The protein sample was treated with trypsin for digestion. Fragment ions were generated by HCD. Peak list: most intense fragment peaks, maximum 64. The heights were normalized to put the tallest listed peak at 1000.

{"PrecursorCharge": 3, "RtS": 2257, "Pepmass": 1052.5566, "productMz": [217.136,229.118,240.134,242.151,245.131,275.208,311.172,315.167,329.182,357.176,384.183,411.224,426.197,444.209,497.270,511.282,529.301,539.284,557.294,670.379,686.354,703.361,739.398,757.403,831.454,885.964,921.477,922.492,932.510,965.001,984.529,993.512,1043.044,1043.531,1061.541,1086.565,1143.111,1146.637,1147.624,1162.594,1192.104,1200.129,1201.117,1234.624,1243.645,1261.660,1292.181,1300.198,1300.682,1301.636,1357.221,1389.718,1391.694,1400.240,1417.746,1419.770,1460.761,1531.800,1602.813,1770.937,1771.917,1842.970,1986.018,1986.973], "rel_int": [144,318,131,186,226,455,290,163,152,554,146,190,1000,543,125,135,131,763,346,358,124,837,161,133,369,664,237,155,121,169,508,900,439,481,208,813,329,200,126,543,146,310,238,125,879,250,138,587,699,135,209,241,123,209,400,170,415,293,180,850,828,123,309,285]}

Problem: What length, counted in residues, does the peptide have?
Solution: Residue count: 31.

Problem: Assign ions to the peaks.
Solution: b2 at 229.118, APA internal at 240.134, IQ internal at 242.151, y2 at 275.208, APAA internal at 311.172, LSN internal at 315.167, a3 at 329.182, b3 at 357.176, b4-H2O at 426.197, b4 at 444.209, a5 at 529.301, b5-H2O at 539.284, b5 at 557.294, b6 at 670.379, y12-H2O(2+) at 686.354, y6 at 703.361, b7-H2O at 739.398, b7 at 757.403, y7 at 831.454, y17(2+) at 885.964, y18(2+) at 921.477, y19(2+) at 965.001, b9 at 984.529, y20(2+) at 993.512, y21(2+) at 1043.044, y9-H2O at 1043.531, y9 at 1061.541, y22(2+) at 1086.565, y23(2+) at 1143.111, y10 at 1162.594, y24(2+) at 1200.129, y25-H2O(2+) at 1234.624, y25(2+) at 1243.645, y11 at 1261.660, y26(2+) at 1300.198, y12 at 1389.718, y28(2+) at 1400.240, y13 at 1460.761, y14 at 1531.800, y15 at 1602.813, y17 at 1770.937, y20 at 1986.018

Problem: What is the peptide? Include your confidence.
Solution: DIQSLLSNLSVGSAPAAAAQVTTEKPSEDKK (very high, 99%)

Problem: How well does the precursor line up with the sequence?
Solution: Calculation gives m/z 1052.5525, hence an error of +3.9 ppm.

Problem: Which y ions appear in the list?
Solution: y2, y6, y7, y9, y10, y11, y12, y13, y14, y15, y17, y18, y19, y20, y21, y22, y23, y24, y25, y26 and y28.